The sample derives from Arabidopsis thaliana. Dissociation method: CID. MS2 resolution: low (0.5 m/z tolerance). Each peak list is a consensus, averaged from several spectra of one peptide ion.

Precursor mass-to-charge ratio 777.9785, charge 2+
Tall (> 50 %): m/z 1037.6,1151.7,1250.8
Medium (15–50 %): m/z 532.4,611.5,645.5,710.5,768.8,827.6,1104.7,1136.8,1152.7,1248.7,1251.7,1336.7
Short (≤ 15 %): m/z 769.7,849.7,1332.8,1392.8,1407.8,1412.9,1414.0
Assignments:
ion	m/z
y2	611.5
y3	710.5
y8	1151.7
b3	532.4
b4	645.5
b8	1104.7
b6-H2O	827.6
p-H2O++	768.8
y8 13C	1152.7
Peptide: [+304.2054]-VGALSIVC[+57.0215]K[+304.2054] - confident, 99%
PTMs: an iTRAQ 8-plex tag on the N-terminus, carbamidomethylation on C8 and an iTRAQ 8-plex tag on K9 | Chemical formula: C55[13C]14H123N17[15N]2O18S | Monoisotopic mass: 1553.9425 Da | Bonds covered: 6 of 8 | Residues the ladder does not order: G2-A3, S5-I6